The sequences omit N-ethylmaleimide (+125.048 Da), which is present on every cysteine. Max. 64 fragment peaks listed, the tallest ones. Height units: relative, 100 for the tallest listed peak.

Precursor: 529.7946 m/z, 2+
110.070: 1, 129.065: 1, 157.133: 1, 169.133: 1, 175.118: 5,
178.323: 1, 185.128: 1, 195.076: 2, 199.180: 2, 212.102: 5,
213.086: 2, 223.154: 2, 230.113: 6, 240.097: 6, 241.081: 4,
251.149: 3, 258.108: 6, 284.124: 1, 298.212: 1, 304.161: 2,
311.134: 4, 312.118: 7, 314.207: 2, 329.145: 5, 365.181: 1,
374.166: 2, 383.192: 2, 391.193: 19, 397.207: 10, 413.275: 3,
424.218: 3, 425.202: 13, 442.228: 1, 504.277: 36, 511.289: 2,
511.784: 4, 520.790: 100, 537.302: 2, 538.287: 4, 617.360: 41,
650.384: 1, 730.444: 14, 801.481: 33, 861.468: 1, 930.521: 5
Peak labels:
y1 +R 175.118
y2 +E 304.161
y3 +S 391.193
y4 +L 504.277
y5 +L 617.360
y6 +L 730.444
y7 +A 801.481
y8 +E 930.521
b2 +QE 258.108
b3 +A 329.145
b4 +L 442.228
y3-NH3 374.166
b2-H2O 240.097
b2-NH3 241.081
b3-H2O 311.134
b3-NH3 312.118
b4-H2O 424.218
b4-NH3 425.202
b5-H2O 537.302
b5-NH3 538.287
b6-H2O 650.384
a2 230.113
precursor-H2O^2 520.790
internal-AL-CO 157.133
internal-AL 185.128
internal-ALL 298.212
internal-LLS 314.207
Top hit: QEALLLSER [near certain, 99%]
Modifications: none | Molecular formula: C45H79N13O16 | Monoisotopic mass: 1057.5768 Da | Precursor error: -2.0 ppm | Bond coverage: 8 of 8 | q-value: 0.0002 | Observed mass: 1057.575 Da

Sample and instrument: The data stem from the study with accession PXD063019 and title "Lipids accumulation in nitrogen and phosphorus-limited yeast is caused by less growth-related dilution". The study's record names Yarrowia lipolytica and Rhodotorula toruloides. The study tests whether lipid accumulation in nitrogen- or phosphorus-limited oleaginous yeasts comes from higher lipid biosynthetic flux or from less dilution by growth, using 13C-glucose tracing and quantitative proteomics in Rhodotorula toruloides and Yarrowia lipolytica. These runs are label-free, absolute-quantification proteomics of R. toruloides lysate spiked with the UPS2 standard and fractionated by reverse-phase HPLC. Sample conditions: strain: IFO0880; material: cells; method: label-free data-dependent acquisition, Orbitrap Fusion Lumos. The digest was prepared with trypsin. Note that fragmentation was by HCD.